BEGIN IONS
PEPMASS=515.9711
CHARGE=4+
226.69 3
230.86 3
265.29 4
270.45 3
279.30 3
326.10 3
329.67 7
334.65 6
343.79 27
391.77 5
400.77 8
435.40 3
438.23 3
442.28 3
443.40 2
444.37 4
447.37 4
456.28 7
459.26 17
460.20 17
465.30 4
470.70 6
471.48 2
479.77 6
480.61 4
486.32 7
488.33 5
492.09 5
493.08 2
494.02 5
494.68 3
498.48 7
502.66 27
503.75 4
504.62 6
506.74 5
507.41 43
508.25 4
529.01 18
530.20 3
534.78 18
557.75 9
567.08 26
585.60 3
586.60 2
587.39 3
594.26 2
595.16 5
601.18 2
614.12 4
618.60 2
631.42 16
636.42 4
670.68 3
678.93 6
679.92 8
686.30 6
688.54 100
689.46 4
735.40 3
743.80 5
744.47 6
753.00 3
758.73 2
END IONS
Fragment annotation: b6++ at 343.79 | b7++ at 400.77 | y11+++ at 459.26 | b4 at 460.20 | y4 at 488.33 | y8++ or y12+++ at 502.66 | y13+++ at 534.78 | y9++ at 567.08 | y10++ at 631.42 | b6 at 686.30 | y11++ at 688.54
Top hit: DKESPENEEEEKEPEDK 99%
PTMs: none | Elemental formula: C83H129N21O40 | Precursor mass error: -7.4 ppm | Intensity explained: 49% | Bond coverage: 5 of 16 | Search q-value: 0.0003 | Protein match: Nuclear RNA binding protein A (Os05g0589600, Q6I5E4) | Location: 229-245 | Order taken from the database: D1-S4, P5-E6, E9-E13, P14-K17

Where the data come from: Material from Oryza sativa was analysed. The sample: material: undifferentiated cultured cells; extract: tryptic digest; fraction: IEF fraction 1. The peptides come from proteins digested with trypsin. Analysis was carried out on LTQ Orbitrap. Fragment masses are of low resolution, good to about 0.5 m/z.